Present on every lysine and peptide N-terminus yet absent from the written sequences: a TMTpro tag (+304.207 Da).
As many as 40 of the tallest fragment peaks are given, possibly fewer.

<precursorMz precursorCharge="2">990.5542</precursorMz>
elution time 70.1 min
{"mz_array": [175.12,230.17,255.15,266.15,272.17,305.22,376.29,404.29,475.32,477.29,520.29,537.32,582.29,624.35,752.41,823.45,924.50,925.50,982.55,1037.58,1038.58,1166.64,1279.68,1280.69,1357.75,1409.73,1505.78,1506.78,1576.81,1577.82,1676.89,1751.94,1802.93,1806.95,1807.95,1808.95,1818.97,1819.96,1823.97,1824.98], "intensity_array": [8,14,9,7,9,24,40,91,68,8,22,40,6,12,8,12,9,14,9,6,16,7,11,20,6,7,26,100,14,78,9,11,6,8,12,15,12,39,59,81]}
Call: VAPENQLTAQSPPAPR (prob. 99%)
Chemical formula: C80[13C]7H143N23[15N]2O27; Calculated mass: 1979.0761 Da; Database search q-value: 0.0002; Source protein: Protein ELYS (Ahctf1, Q8CJF7); Neutral mass: 1979.094 Da; Order not shown by the fragments: P3-E4, N5-Q6, P12-A14
Matched peaks: y1 175.12 | y2 272.17 | y5 537.32 | y6 624.35 | y7 752.41 | y8 823.45 | y9 924.50 | y10 1037.58 | y12 1279.68 | y14 1505.78 | y15 1576.81 | b1 404.29 | b2 475.32 | y2-NH3 255.15 | y5-NH3 520.29 | a1 376.29 | int. PPA 266.15 | int. PENQL 582.29 | cleaved tag 305.22

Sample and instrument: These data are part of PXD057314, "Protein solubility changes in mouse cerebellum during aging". The sample was obtained from Mus musculus. Conditions of this sample: run type: fraction series; material: cerebellum; fraction: 54. The proteins had been digested by trypsin. Recorded with HCD fragmentation (instrument: Orbitrap Exploris 480).